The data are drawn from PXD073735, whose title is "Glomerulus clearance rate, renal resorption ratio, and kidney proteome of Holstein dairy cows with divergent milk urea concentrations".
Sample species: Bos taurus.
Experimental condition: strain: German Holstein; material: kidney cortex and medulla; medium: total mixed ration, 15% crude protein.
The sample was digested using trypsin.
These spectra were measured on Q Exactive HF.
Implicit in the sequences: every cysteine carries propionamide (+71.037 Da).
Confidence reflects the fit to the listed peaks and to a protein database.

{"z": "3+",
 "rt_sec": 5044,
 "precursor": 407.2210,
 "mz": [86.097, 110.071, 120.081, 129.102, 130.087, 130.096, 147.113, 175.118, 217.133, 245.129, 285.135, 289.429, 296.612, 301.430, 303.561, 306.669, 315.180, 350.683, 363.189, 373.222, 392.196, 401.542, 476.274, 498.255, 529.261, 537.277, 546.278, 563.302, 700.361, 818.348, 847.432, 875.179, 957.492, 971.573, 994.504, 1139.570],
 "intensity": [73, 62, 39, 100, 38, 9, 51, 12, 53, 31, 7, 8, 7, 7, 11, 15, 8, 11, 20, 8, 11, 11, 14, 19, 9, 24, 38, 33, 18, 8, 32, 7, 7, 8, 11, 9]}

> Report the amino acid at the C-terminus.
K (lysine).

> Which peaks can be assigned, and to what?
86.097	L/I immonium
110.071	H immonium
120.081	F immonium
129.102	y1-H2O
130.087	y1-NH3
147.113	y1
217.133	int. PF-CO
245.129	int. PF
285.135	int. FH
350.683	y6++
363.189	y3
373.222	b3
392.196	int. PFF
401.542	precursor-NH3+++
476.274	y4
537.277	b9++
546.278	y9++
563.302	y5
700.361	y6
847.432	y7
994.504	y8

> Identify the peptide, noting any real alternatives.
1. KPFFHSLSEK, probability 0.99